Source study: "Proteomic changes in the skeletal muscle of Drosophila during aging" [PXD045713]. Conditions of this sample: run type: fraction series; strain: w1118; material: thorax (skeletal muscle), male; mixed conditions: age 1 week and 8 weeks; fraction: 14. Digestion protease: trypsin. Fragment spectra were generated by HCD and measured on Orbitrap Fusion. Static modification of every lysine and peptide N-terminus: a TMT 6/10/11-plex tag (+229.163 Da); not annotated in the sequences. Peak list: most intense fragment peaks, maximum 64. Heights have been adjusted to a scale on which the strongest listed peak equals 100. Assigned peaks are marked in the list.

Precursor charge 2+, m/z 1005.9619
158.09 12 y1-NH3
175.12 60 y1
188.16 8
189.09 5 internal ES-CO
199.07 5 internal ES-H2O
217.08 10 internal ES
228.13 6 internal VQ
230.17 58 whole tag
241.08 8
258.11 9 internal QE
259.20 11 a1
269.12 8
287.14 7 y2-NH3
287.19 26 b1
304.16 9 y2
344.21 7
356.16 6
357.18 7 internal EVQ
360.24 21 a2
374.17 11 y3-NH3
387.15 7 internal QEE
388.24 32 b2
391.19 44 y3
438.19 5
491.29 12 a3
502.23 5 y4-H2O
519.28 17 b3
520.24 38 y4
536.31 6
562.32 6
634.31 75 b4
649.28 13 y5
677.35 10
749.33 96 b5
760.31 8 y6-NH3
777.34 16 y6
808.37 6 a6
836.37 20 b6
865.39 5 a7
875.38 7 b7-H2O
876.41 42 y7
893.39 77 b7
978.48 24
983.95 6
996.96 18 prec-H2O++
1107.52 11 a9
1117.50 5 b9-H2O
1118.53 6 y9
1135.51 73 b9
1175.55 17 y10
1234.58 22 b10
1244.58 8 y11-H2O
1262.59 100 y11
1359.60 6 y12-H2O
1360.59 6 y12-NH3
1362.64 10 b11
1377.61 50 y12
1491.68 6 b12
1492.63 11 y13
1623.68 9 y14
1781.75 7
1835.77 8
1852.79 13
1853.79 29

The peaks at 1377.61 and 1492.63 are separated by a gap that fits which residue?
Between the peaks lies a gap of 115.02, matching aspartate (D), for which the residue mass is 115.03.

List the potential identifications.
  GTMDDSGIEVQEESER [99%]

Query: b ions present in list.
b1, b2, b3, b4, b5, b6, b7, b9, b10, b11 and b12.

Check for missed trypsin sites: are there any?
No, none.

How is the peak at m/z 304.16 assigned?
The ion observed at m/z 304.16 is y2. It represents the last 2 residues (ER), charge 1+.